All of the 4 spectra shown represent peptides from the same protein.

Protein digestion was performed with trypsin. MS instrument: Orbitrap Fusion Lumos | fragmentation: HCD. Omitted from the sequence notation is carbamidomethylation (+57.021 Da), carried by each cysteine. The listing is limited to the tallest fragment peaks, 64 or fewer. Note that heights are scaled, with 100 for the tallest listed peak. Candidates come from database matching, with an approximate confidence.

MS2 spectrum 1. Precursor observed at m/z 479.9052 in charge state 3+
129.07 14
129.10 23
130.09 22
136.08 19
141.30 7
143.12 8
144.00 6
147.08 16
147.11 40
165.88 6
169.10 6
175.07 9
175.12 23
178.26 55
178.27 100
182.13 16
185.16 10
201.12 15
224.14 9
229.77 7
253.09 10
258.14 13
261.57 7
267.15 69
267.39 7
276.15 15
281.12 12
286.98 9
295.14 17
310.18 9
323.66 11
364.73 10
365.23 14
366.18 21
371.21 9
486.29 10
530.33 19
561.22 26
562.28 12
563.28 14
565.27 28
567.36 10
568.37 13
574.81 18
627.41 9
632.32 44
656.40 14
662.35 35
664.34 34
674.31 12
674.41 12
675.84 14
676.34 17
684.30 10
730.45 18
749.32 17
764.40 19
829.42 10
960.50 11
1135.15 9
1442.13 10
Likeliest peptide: SSDDRIPMFLEK
Chance of being right: 0.99
Labelled peaks:
| m/z | ion |
|---|---|
| 129.10 | y1-H2O |
| 130.09 | y1-NH3 |
| 147.08 | a2 |
| 147.11 | y1 |
| 175.07 | b2 |
| 258.14 | y2-H2O |
| 276.15 | y2 |
| 281.12 | b5^2 |
| 561.22 | b5 |
| 574.81 | y9^2 |
| 632.32 | y10^2 |
| 674.31 | b6 |
| 675.84 | y11^2 |
| 676.34 | y11^2 13C |
| 764.40 | y6 |

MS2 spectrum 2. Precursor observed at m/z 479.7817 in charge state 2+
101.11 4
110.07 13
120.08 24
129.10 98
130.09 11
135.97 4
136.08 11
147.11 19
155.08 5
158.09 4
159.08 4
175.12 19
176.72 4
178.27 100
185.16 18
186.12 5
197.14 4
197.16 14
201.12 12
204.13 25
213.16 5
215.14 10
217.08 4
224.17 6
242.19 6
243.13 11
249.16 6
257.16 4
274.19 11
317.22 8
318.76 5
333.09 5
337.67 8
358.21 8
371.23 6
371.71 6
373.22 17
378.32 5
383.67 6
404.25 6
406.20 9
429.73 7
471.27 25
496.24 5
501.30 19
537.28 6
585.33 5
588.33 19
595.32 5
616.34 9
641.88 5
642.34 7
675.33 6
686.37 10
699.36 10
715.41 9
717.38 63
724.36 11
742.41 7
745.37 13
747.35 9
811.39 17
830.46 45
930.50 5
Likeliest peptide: KIESPSLGK
Chance of being right: 0.99
Labelled peaks:
| m/z | ion |
|---|---|
| 101.11 | a1 |
| 129.10 | y1-H2O |
| 130.09 | y1-NH3 |
| 147.11 | y1 |
| 186.12 | y2-H2O |
| 204.13 | y2 |
| 224.17 | b2-H2O |
| 242.19 | b2 |
| 317.22 | y3 |
| 371.23 | b3 |
| 404.25 | y4 |
| 471.27 | precursor-NH3^2 |
| 501.30 | y5 |
| 588.33 | y6 |
| 642.34 | b6 |
| 699.36 | y7-H2O |
| 717.38 | y7 |
| 830.46 | y8 |

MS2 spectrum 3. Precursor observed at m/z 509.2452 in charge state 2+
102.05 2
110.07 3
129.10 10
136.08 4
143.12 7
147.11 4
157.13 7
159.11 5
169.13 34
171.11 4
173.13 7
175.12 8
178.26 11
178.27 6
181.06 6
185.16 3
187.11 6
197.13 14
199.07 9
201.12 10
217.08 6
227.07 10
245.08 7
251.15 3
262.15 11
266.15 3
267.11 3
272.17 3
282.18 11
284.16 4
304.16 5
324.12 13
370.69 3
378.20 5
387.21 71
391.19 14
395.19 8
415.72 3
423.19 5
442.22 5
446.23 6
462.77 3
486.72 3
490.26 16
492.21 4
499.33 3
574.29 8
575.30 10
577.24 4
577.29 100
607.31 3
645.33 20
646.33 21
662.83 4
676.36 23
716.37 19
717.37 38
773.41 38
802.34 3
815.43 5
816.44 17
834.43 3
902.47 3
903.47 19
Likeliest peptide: EDPVSVESR
Chance of being right: 0.99
Labelled peaks:
| m/z | ion |
|---|---|
| 102.05 | a1 |
| 159.11 | internal VS-CO |
| 169.13 | internal PV-CO |
| 175.12 | y1 |
| 187.11 | internal VS |
| 197.13 | internal PV |
| 217.08 | a2 |
| 227.07 | b2-H2O |
| 245.08 | b2 |
| 262.15 | y2 |
| 266.15 | internal PVS-H2O |
| 284.16 | internal PVS |
| 324.12 | b3-H2O |
| 378.20 | y7-H2O^2 |
| 387.21 | y7^2 |
| 391.19 | y3 |
| 423.19 | b4-H2O |
| 490.26 | y4 |
| 577.29 | y5 |
| 676.36 | y6 |
| 773.41 | y7 |
Probably co-isolated: LSVAAQEAAR (2+), giving b2 201.12, y4 446.23, y5 574.29, y6 645.33, y7 716.37, y8 815.43, y9 902.47

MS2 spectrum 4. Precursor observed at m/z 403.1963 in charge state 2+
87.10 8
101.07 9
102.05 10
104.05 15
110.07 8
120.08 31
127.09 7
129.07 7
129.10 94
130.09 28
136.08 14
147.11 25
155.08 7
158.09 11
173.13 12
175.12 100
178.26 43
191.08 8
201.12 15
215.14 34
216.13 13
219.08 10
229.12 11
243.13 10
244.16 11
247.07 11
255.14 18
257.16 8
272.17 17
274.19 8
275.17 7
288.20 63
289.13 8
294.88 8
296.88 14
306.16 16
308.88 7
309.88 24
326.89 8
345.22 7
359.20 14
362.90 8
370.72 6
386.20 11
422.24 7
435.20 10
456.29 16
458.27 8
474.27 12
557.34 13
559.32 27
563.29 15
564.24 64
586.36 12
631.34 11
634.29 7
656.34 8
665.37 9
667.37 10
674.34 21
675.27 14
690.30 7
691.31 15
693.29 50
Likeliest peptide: MDTVSPR
Chance of being right: 0.99
Labelled peaks:
| m/z | ion |
|---|---|
| 104.05 | imm(M) |
| 158.09 | y1-NH3 |
| 175.12 | y1 |
| 219.08 | a2 |
| 247.07 | b2 |
| 255.14 | y2-NH3 |
| 272.17 | y2 |
| 359.20 | y3 |
| 458.27 | y4 |
| 559.32 | y5 |
| 656.34 | y6-H2O |
| 674.34 | y6 |

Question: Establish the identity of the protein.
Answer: G protein regulated inducer of neurite outgrowth 1 (GPRIN1, A0A096NAL5, Papio anubis).

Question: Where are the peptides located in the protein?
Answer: SSDDRIPMFLEK (141-152), MDTVSPR (225-231), EDPVSVESR (463-471), KIESPSLGK (702-710).

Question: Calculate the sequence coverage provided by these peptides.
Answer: Covered: 37 of 1013 residues = 4%.